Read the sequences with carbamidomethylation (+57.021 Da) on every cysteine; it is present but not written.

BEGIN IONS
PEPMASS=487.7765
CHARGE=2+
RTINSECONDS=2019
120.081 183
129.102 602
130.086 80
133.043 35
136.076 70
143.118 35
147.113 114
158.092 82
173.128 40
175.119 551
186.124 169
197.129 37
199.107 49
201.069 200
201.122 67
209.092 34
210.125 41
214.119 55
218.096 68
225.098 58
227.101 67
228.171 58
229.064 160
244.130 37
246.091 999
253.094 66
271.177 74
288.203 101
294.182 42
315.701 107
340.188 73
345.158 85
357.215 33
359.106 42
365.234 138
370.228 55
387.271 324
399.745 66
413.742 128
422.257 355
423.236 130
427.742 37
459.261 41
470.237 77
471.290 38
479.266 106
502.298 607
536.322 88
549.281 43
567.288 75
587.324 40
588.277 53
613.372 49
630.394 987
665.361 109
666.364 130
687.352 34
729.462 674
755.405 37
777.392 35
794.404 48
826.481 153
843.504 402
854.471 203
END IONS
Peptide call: MNVKDVLR [99%]
Mods: none | Calculated mass: 973.5379 Da | Mass error: +0.6 ppm | Explained intensity: 67% | Backbone bonds with an ion: 7 of 7 | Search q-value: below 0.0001 | Protein match: Complement C4B (Chido/Rodgers blood group) (LOC127366977, A0A8C4ES51) | Protein positions: 1609-1616 | Organism: Dicentrarchus labrax | Measured neutral mass: 973.538 Da
What each peak is:
m/z 158.092: y1-NH3
m/z 175.119: y1
m/z 186.124: int NV-CO
m/z 214.119: int NV
m/z 218.096: a2
m/z 228.171: int VK
m/z 229.064: b2-NH3
m/z 244.130: int KD
m/z 246.091: b2
m/z 271.177: y2-NH3
m/z 288.203: y2
m/z 315.701: y5++
m/z 345.158: b3
m/z 365.234: y6++
m/z 387.271: y3
m/z 413.742: y7-NH3++
m/z 422.257: y7++
m/z 479.266: parent-NH3++
m/z 502.298: y4
m/z 588.277: b5
m/z 613.372: y5-NH3
m/z 630.394: y5
m/z 687.352: b6
m/z 729.462: y6
m/z 826.481: y7-NH3
m/z 843.504: y7
Probably co-isolated: ISHTQPEEITFR, charge 3, m/z 486.58; its peaks: b2 201.122, y3 423.236, y4 536.322, b5 567.288, y5 665.361, y6 794.404

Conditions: The specimen is from Dicentrarchus labrax. Recorded for this sample: material: blood serum. The proteins had been digested by trypsin. Spectra from Orbitrap Exploris 480.